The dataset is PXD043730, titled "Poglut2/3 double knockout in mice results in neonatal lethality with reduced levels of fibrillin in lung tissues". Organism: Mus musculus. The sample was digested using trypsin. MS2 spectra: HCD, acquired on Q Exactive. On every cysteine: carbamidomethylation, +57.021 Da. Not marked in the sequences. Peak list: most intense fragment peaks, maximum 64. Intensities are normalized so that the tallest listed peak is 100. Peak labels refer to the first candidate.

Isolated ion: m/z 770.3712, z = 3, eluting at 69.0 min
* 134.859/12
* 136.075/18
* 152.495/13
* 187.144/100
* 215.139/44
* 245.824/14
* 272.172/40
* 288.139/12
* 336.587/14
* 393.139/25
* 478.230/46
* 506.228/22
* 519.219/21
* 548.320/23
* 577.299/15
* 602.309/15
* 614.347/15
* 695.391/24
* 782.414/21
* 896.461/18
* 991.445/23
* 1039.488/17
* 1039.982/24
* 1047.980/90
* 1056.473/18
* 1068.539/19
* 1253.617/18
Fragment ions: 272.172 -> y2 | 548.320 -> y4 | 695.391 -> y5 | 782.414 -> y6 | 896.461 -> y7 | 1056.473 -> y8 | 991.445 -> y15++ | 1047.980 -> y16++ | 215.139 -> b2 | 1068.539 -> b8 | 1253.617 -> b10 | 1039.488 -> y16-NH3++ | 187.144 -> a2 | 136.075 -> imm(Y) | 1039.982 -> y16-NH3++ isotope
Assignment: TIINRFCYGQCNSFYIPR (prob. 0.50) / TILNRFCYGQCNSFYIPR (prob. 0.50)
These differ only by I and L, which have the same mass.
Precursor neutral mass: 2308.092 Da